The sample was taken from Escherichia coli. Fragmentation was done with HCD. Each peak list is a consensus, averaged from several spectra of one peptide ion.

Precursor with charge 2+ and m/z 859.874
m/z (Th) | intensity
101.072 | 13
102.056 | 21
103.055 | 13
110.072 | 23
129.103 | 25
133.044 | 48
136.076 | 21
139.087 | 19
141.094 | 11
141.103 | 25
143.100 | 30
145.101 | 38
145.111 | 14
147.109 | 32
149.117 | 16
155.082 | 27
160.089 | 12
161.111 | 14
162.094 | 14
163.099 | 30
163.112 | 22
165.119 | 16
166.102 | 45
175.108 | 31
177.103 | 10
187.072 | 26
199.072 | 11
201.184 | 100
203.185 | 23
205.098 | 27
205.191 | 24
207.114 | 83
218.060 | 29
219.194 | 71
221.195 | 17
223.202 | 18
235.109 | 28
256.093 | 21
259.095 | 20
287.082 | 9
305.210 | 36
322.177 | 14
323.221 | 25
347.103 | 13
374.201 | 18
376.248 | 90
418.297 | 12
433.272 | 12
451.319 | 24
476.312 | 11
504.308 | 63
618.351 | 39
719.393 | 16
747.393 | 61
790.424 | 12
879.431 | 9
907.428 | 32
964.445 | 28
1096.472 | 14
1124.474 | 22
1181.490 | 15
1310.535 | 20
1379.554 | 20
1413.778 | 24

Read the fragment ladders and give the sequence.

The precursor sits at m/z 859.874 with charge 2+, so the neutral mass is 1717.733 Da.

b series, N-terminal residue first, counted from a proton (1.007):
b1 376.248: +375.241 = A with the terminal +304.21
b2 504.308: +128.060 = Q
b3 618.351: +114.043 = N
b4 747.393: +129.042 = E
b ion 907.428: +160.035 = maybe C + G; order not shown
b ion 964.445: +57.017 = G
b ion 1124.474: +160.029 = maybe C + G; order not shown
b ion 1181.490: +57.016 = G
b ion 1310.535: +129.045 = E
From the end of the b ladder to the whole peptide (MH+, less water): 390.20 = a gap, not read here

Result: (+304.21)-AQNE[gap 160.035]G[gap 160.029]GE[gap 390.20], incomplete where a mass is shown.

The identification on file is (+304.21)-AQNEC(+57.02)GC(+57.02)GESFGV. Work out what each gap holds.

Gap 160.035 -> C(+57.02) (160.031)
Gap 160.029 -> C(+57.02) (160.031)
Gap 390.20 -> SFGV (390.190)
Total: 1717.734 Da calculated, 1717.733 Da from the precursor.

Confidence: confident, 99%
Peak labels: 376.248: b1; 504.308: b2; 747.393: b4; 133.044: imm C(cam); 618.351: b3; 305.210: whole tag; 907.428: b5; 175.108: y2; 964.445: b6; 1124.474: b7; 102.056: imm E; 1310.535: b9; 1379.554: b10-H2O; 719.393: a4; 1181.490: b8; 1096.472: a7; 322.177: y3; 101.072: imm Q; 347.103: internal EC(+57.02)G; 476.312: a2; 879.431: a5